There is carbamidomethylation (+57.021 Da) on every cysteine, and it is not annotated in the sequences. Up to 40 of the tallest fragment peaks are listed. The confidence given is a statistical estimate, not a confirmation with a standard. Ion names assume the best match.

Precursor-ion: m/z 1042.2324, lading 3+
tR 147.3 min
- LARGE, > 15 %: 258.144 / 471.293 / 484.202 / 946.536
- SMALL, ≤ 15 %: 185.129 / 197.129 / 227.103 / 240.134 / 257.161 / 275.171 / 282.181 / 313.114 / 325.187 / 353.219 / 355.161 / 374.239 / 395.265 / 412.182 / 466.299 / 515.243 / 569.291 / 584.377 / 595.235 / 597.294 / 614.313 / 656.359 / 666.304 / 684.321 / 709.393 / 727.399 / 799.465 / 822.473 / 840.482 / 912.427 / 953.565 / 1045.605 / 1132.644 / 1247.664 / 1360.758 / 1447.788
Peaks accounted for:
275.171: y2
374.239: y3
471.293: y4
584.377: y5
799.465: y7
946.536: y8
1045.605: y9
1132.644: y10
1247.664: y11
1360.758: y12
1447.788: y13
185.129: b2
515.243: b5
614.313: b6
727.399: b7
840.482: b8
953.565: b9
257.161: y2-H2O
258.144: y2-NH3
597.294: b6-NH3
709.393: b7-H2O
822.473: b8-H2O
197.129: int. PV
227.103: int. PE
325.187: int. PVQ
355.161: int. QPE
484.202: int. PEQE
684.321: int. PEQELS
Plausible peptides:
- AIDQSVLLLQPEQELSLDSVFSQLPVQK (confident, 99%)
Mods: none
Monoisotopic mass: 3123.6703 Da
Mass error: +1.6 ppm
Matched intensity: 85%
Bond coverage: 17 of 27
Measured neutral mass: 3123.675 Da

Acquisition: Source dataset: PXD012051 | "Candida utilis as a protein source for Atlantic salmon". The analysed material came from Salmo salar. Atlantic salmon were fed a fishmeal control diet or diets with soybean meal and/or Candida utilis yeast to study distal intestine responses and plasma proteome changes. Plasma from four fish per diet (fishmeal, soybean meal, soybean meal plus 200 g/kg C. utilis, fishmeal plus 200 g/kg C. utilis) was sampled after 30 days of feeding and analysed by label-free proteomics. Experimental condition: material: blood plasma. The proteins underwent trypsin digestion. For these measurements the instrument was Q Exactive.